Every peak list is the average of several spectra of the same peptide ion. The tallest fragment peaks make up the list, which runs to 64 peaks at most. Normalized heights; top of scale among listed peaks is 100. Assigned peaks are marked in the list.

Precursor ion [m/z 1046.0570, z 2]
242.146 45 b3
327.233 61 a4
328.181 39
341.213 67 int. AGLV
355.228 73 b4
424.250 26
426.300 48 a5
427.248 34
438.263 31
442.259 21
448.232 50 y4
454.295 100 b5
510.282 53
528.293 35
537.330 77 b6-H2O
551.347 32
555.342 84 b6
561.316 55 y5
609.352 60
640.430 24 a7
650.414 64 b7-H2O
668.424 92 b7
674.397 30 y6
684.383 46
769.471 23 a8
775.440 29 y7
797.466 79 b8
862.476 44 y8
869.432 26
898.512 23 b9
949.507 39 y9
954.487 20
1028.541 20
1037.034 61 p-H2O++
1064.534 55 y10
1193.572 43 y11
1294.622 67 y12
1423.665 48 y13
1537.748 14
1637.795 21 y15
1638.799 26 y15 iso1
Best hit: IAGLVTLETEDSSTLLDSVK
Chance of being right: 0.99
PTMs: none; Elemental formula: C90H155N21O35; Intensity explained: 76%; Bond coverage: 14 of 19; Source protein: Elongation factor Ts, mitochondrial (EFTS, B4FHF0); Protein positions: 236-255; Organism: Zea mays

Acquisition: The biological source of the sample is Zea mays. Fragmentation technique: CID.